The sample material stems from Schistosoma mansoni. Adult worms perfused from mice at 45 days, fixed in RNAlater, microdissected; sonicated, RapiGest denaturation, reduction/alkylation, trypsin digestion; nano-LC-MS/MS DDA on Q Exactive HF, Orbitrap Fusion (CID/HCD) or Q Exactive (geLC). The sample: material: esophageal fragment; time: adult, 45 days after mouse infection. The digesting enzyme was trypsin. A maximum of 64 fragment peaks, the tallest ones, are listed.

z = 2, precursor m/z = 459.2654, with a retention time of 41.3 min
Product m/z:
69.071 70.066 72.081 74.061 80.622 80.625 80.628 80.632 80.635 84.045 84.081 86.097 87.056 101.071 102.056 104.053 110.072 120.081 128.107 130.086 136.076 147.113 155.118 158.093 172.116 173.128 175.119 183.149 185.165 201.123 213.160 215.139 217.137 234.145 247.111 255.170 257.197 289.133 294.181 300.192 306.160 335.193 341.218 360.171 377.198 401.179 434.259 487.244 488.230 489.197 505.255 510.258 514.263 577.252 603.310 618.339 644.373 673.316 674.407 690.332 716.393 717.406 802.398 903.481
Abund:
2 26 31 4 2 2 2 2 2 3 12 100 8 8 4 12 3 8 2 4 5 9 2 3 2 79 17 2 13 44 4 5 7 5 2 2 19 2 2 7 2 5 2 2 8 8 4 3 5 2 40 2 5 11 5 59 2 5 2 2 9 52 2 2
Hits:
1. SLVIQAMR (confidence 99%)
Mods: none; Formula: C39H72N12O11S; Mass error: -0.2 ppm; Bonds covered: 6 of 7; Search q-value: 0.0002; Order not shown by the fragments: S1-L2
Fragment assignments:
immonium V: 72.081
immonium Q-17: 84.045
immonium L/I: 86.097
immonium Q: 101.071
immonium M: 104.053
y1-17: 158.093
a2: 173.128
y1: 175.119
int(LV-28): 185.165
b2: 201.123
int(LV): 213.160
y2-17: 289.133
b3: 300.192
y2: 306.160
int(VIQ): 341.218
y3-17: 360.171
y3: 377.198
y4-18: 487.244
y4-17: 488.230
y4: 505.255
y5: 618.339
y6: 717.406